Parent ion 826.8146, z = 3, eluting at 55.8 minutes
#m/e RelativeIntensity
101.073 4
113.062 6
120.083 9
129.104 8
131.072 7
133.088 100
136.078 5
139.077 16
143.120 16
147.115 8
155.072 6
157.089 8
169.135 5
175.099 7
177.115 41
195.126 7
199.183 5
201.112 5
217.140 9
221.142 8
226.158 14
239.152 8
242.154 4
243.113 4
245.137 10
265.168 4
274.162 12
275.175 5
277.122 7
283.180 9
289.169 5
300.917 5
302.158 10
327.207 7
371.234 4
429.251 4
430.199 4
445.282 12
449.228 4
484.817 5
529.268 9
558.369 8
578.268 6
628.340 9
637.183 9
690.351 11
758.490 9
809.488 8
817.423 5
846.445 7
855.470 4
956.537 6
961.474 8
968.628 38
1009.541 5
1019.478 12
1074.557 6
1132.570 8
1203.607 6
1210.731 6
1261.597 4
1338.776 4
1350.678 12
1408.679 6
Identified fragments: y1 +K (147.115), y2 +Q (275.175), y4 +GI (445.282), y5 +I (558.369), y7 +TV (758.490), y9 +PI (968.628), y9^2 (484.817), y11 +NQ (1210.731), b4 (430.199), b5 +V (529.268), b6 +V (628.340), b9 +GGI (855.470), y1-H2O (129.104), y3-NH3 (371.234), b11-H2O (1009.541), int(GIA) (242.154), int(AVVG) (327.207), immonium Q (101.073)
Interpretation: DDKAVVGGIATLQNQPITVIGIQK 0.99
Mods: none
Precursor mass error: +14.8 ppm
Matched intensity: 24%
Cleavages seen: 11 of 23
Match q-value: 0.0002
Precursor neutral mass: 2477.422 Da
Order not shown by the fragments: D1-A4, G7-I9, A10-Q13, N14-Q15, P16-I17, T18-V19, G21-I22

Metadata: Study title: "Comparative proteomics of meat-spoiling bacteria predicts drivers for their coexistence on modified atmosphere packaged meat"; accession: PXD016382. The peptides come from proteins digested with trypsin. Acquisition: HCD on Q Exactive HF-X.